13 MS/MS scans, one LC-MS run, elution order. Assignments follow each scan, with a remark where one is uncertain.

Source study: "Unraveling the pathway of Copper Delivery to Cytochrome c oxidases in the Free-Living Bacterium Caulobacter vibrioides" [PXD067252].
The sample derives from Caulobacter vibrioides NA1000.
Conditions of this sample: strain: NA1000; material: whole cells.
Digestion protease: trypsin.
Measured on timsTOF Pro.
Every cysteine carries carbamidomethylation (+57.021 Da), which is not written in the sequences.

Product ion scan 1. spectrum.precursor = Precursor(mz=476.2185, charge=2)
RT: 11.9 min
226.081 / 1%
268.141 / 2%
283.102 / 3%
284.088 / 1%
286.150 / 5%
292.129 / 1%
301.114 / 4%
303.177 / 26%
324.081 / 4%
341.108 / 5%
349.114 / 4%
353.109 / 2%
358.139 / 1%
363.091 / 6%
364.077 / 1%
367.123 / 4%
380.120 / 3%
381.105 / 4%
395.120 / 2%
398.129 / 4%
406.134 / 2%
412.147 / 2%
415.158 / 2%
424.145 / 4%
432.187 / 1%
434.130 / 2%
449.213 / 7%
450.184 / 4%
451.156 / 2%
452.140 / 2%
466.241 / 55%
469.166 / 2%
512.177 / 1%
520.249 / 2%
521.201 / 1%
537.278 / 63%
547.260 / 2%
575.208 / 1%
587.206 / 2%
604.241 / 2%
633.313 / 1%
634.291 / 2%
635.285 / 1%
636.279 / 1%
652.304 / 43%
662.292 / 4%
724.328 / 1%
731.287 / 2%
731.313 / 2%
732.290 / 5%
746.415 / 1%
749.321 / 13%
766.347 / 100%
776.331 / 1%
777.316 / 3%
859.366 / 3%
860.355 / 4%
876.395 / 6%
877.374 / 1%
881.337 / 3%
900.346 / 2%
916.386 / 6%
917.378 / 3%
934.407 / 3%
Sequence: unassigned

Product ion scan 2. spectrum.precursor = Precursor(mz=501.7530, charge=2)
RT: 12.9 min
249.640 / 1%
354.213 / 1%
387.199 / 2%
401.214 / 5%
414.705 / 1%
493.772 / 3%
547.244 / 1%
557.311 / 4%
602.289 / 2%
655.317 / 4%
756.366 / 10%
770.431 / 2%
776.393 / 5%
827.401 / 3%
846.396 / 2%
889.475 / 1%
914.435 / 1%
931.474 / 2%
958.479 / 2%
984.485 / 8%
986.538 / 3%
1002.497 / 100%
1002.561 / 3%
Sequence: unassigned

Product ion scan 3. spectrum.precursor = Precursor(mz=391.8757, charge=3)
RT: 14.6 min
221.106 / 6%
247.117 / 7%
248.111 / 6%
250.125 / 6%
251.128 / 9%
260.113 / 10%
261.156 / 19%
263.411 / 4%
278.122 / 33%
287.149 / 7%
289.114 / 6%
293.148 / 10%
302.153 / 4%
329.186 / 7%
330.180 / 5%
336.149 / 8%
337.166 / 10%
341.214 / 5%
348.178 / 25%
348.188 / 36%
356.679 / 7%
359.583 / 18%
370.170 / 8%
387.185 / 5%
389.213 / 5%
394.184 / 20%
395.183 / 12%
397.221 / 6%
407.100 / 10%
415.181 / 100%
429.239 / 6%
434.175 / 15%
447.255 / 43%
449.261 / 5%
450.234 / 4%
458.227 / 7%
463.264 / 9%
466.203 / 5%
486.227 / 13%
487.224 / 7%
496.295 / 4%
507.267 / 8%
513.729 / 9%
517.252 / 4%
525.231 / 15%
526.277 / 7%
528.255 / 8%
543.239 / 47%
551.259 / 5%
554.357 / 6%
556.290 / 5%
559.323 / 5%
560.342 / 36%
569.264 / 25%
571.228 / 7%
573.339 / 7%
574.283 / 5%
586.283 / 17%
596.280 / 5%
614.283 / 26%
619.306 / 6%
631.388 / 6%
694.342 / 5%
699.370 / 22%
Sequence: none found

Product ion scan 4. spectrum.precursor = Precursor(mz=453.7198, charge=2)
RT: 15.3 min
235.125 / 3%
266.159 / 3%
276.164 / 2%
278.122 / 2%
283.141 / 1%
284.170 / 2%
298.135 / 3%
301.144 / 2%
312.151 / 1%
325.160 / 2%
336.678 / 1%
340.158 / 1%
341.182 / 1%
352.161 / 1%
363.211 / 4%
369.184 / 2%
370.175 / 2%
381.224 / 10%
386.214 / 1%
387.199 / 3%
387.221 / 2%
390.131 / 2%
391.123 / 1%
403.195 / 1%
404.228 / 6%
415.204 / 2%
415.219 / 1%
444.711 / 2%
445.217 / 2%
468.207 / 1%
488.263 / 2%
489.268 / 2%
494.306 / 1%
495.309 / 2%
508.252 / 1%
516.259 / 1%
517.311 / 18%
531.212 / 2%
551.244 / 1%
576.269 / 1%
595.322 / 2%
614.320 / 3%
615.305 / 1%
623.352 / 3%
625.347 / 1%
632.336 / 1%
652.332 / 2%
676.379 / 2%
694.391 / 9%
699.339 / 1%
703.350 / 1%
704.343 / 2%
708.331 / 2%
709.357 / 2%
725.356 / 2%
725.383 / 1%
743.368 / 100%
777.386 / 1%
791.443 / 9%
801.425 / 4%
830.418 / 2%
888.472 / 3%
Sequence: unassigned
Some peaks fit a peptide that may have been co-isolated: NPAELPHK (2+, m/z 453.24): 283.141: b3 | 284.170: y2 | 381.224: y3 | 494.306: y4 | 623.352: y5 | 694.391: y6 | 791.443: y7

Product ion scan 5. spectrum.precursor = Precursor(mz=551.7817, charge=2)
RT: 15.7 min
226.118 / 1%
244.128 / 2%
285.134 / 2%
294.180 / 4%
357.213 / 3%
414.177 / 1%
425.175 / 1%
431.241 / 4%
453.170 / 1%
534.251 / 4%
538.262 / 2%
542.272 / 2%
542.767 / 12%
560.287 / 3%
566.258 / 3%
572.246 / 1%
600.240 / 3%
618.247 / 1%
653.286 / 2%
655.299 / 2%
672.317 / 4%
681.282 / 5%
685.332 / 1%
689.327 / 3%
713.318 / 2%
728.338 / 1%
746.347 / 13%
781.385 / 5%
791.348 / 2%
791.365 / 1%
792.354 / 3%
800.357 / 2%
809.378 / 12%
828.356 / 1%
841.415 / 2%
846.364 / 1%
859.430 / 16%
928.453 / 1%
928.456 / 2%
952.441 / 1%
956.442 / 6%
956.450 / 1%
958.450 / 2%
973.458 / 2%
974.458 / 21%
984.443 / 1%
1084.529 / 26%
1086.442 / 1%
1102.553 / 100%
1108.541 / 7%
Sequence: unidentified

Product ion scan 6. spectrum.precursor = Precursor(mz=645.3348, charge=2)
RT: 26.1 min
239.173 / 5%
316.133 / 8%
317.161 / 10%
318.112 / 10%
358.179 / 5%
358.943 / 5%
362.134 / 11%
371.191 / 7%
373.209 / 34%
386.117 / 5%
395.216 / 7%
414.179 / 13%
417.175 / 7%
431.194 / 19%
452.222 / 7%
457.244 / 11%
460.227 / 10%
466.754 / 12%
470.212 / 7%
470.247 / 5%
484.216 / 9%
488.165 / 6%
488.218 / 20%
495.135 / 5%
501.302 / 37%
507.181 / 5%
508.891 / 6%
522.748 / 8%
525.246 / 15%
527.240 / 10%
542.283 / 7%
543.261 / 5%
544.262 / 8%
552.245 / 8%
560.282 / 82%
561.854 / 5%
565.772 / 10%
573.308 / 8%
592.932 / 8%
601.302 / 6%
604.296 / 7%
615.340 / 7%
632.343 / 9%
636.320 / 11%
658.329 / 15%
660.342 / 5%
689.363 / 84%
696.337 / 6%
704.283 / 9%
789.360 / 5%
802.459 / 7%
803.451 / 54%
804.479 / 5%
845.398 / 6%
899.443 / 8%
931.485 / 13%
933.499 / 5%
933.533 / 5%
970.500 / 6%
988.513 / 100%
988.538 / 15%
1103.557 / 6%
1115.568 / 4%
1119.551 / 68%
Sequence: unknown

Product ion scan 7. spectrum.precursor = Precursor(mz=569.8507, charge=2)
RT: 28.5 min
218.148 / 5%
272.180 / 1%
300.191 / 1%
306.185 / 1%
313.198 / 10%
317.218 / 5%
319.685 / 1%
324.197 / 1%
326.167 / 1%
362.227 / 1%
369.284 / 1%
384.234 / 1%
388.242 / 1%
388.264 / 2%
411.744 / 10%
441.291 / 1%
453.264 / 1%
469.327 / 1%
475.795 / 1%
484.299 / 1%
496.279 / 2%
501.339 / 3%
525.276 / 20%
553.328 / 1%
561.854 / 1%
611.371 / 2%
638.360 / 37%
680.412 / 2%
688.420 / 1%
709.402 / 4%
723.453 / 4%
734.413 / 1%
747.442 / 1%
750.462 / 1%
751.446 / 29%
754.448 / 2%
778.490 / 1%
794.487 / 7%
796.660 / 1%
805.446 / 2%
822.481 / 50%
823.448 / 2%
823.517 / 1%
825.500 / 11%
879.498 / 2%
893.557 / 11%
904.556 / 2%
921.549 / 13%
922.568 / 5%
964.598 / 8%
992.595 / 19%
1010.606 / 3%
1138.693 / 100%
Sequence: none found

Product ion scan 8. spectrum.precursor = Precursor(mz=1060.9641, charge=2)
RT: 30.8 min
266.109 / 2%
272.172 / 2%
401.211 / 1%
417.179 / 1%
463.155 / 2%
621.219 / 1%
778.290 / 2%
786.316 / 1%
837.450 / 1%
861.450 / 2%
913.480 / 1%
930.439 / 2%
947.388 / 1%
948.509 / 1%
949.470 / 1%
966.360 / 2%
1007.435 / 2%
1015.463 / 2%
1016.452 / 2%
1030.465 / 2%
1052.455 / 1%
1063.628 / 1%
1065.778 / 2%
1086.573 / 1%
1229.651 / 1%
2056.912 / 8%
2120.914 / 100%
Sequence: M(+15.99)DASAEQTDAHSFEALEPR
Estimated confidence: 60%
Could also be: another sequence or form, 40%
Ions assigned: 272.172: y2 | 401.211: y3 | 621.219: b6 | 861.450: y7 | 1052.455: parent-NH3++ | 2120.914: parent

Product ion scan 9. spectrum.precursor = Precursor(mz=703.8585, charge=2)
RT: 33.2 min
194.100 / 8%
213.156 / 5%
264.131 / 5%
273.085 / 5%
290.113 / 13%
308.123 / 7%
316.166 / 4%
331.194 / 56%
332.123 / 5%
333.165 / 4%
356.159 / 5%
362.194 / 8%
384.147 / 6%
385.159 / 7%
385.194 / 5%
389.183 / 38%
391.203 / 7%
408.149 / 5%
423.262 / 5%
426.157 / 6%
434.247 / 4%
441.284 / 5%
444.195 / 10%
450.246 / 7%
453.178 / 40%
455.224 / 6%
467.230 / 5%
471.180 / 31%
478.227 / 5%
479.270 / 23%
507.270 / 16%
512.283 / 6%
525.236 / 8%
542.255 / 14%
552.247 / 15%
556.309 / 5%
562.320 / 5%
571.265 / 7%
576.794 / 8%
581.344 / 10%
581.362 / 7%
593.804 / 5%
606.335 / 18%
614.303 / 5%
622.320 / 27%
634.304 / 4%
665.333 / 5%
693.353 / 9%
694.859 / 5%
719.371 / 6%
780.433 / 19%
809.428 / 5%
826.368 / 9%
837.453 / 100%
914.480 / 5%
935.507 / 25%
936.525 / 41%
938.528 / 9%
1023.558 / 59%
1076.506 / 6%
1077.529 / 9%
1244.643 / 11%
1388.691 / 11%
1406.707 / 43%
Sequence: no confident match

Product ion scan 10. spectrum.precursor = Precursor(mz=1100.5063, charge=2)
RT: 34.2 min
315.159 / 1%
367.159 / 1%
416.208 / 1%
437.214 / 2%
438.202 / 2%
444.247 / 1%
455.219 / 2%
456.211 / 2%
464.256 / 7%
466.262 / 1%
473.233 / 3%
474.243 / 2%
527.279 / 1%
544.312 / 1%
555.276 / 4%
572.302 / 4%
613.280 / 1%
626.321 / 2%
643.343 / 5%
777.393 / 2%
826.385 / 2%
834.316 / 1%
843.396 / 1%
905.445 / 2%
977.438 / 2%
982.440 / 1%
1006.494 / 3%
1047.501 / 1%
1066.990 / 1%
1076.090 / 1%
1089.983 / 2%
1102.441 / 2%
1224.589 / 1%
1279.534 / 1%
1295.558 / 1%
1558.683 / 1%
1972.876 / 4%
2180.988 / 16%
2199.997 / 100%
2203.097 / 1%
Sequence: QVSSAVASMDSMTQQNASMVK
Estimated confidence: 80%
Could also be: QVSSAVASMDSMTQQNAAM(+15.99)VK, 10%
The evidence is split between these peptides.
Ions assigned, taking the likeliest candidate: 455.219: b5-H2O | 456.211: b5-NH3 | 464.256: y4 | 473.233: b5 | 544.312: a6 | 555.276: b6-NH3 | 572.302: b6 | 626.321: b7-NH3 | 643.343: b7 | 777.393: y7 | 843.396: b9-H2O | 905.445: y8 | 1006.494: y9 | 1224.589: y11 | 1295.558: b13 | 1972.876: y19 | 2199.997: parent

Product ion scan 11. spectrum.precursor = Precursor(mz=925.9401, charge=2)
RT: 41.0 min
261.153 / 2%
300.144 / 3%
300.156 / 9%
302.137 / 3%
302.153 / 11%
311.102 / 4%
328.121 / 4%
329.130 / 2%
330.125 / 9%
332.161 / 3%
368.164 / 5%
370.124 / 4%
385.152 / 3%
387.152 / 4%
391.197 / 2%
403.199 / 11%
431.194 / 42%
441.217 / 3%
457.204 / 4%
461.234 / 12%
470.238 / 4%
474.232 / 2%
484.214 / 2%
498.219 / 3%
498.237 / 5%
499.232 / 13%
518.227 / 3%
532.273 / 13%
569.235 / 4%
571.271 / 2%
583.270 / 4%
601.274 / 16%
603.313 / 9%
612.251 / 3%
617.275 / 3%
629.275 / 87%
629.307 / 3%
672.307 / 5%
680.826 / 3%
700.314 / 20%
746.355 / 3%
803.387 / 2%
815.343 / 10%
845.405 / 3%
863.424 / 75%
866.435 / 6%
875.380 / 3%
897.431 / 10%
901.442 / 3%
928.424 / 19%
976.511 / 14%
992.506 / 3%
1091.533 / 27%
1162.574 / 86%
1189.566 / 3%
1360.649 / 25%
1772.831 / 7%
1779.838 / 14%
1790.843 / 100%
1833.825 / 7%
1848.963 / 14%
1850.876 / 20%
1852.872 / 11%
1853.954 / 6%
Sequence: unassigned

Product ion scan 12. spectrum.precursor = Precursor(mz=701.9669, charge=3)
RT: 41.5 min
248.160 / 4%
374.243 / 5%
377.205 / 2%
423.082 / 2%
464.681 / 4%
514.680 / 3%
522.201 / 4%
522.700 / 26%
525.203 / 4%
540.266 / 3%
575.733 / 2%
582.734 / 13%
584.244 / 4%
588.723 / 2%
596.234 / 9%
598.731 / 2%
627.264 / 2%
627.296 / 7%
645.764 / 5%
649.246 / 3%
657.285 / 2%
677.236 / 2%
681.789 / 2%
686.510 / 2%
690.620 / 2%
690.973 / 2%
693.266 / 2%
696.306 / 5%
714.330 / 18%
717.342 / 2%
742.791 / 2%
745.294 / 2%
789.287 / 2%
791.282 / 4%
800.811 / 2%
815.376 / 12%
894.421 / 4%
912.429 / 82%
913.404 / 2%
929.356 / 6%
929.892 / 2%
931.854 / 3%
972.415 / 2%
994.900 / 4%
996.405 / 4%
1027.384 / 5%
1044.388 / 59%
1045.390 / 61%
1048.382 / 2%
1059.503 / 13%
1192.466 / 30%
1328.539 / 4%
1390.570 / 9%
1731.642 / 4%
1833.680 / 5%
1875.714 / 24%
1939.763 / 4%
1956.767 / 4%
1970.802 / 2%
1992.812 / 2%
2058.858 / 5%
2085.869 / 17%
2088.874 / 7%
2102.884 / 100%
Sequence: no confident match

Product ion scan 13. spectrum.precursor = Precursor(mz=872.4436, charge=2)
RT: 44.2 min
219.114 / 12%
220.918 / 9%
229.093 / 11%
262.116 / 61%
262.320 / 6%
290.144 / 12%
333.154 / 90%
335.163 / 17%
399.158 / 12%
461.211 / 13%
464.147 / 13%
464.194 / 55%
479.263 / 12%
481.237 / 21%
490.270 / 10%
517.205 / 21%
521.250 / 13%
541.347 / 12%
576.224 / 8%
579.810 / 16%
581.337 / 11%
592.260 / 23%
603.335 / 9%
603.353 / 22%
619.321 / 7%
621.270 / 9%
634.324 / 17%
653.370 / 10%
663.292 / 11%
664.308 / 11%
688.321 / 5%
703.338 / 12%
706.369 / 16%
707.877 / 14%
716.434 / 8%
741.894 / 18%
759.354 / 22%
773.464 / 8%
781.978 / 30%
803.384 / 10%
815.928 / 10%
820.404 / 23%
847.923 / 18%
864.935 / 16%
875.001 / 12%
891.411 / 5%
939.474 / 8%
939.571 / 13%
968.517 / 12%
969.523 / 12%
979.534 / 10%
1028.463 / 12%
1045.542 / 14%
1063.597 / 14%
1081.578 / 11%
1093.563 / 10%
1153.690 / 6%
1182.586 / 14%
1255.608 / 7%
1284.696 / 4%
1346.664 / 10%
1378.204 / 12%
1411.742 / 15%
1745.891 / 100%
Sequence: unknown